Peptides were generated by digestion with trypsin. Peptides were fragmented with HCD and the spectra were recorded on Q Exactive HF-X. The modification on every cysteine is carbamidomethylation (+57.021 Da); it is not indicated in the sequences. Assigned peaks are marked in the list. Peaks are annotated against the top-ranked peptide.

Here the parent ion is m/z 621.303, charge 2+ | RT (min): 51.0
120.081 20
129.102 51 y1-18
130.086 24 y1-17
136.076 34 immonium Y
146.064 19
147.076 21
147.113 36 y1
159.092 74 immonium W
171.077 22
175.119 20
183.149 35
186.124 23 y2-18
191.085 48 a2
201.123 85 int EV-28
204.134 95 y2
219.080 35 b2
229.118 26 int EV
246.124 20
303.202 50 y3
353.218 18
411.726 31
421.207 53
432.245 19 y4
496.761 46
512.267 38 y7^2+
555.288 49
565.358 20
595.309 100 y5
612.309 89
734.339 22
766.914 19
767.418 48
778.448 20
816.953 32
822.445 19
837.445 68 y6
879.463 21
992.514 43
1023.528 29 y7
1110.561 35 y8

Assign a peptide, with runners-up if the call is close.
MSWK[+114.0429]YEVGK - 99%

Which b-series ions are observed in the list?
b2.

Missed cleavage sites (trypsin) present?
No.

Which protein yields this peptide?
Ribosome biogenesis protein ERB1 (ERB1, A0A0F7SWT5), residues 524 to 532.

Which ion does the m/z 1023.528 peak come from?
The peak at m/z 1023.528 is assigned to y7, which represents the last 7 residues (WKYEVGK), charge 1+.